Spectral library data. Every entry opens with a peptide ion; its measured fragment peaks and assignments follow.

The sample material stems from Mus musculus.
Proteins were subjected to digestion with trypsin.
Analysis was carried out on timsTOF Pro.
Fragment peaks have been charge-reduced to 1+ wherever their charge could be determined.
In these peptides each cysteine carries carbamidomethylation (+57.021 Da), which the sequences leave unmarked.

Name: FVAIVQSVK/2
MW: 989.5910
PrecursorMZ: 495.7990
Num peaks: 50
219.150 51 a2
220.671 14
247.140 33 b2
248.688 44
284.147 20
285.199 108
315.203 56 y3-H2O
318.178 106 b3
332.198 64
333.210 183 y3
334.186 81
379.192 57
384.265 70
386.248 58
386.301 20
412.255 70 int(AIVQ)
414.234 99 int(VQSV)
429.219 51
433.243 67
444.248 199 y4-NH3
461.255 71
461.273 51 y4
471.291 31
481.273 163
489.166 78
506.577 25
517.281 61
524.297 106
545.283 93
552.294 143
560.337 541 y5
561.840 35
579.228 41
580.343 74
598.351 35
632.403 20
673.412 96 y6
674.426 131
676.319 19
677.807 86
686.312 64
692.318 25
735.345 67
744.459 999 y7
746.477 20
768.402 31
843.532 53 y8
845.535 67
865.470 50
896.507 23
Match confidence: firm, 99%